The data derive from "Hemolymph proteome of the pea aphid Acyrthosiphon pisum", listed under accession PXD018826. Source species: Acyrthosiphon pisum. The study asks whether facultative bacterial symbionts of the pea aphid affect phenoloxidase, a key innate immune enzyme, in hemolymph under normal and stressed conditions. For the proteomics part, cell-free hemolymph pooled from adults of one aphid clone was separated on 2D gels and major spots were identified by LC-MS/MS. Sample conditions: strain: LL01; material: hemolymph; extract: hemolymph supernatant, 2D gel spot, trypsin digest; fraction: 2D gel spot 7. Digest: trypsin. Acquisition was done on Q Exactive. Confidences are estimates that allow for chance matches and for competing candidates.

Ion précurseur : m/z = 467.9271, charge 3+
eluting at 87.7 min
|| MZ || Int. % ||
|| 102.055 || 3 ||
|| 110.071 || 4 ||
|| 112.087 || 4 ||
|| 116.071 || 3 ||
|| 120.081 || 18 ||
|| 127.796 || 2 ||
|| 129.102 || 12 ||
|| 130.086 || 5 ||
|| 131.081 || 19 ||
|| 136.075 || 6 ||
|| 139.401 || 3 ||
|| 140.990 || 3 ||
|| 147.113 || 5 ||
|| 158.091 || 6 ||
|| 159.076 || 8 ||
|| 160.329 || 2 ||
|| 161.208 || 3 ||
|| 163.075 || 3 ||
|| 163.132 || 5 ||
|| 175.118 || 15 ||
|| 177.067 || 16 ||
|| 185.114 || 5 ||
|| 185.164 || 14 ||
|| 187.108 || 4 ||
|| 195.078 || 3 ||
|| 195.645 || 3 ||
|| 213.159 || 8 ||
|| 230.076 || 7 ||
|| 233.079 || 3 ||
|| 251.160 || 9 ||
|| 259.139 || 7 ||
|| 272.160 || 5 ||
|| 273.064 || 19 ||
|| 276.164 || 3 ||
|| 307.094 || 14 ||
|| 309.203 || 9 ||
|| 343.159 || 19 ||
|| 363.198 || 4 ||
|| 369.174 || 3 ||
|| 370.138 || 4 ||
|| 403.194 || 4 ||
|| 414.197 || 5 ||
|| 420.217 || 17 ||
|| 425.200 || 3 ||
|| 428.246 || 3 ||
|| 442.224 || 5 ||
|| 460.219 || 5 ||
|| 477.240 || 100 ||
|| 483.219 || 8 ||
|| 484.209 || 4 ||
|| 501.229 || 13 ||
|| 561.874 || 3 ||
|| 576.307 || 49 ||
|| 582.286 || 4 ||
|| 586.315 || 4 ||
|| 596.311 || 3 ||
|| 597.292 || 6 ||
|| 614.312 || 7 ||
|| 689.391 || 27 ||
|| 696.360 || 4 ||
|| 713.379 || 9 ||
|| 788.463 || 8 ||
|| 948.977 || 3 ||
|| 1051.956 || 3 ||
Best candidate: SAINDIVLVGGSTR - confident, 99%
Mods: none | Theoretical neutral mass: 1400.7623 Da | Explained intensity: 67% | Backbone bonds with an ion: 11 of 13 | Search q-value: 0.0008 | Species: Acyrthosiphon pisum
Interpreted peaks:
* 112.087 = immonium R-NH3
* 131.081 = a2
* 158.091 = y1-NH3
* 159.076 = b2
* 175.118 = y1
* 185.164 = internal IV-CO
* 213.159 = internal IV
* 230.076 = internal ND
* 259.139 = y2-NH3
* 272.160 = b3
* 276.164 = y2
* 343.159 = internal IND
* 363.198 = y3
* 369.174 = b4-NH3
* 403.194 = y4-NH3
* 414.197 = internal AIND
* 420.217 = y4
* 442.224 = internal NDIV
* 460.219 = y5-NH3
* 477.240 = y5
* 483.219 = b5-H2O
* 501.229 = b5
* 576.307 = y6
* 586.315 = a6
* 597.292 = b6-NH3
* 614.312 = b6
* 689.391 = y7
* 696.360 = b7-NH3
* 713.379 = b7
* 788.463 = y8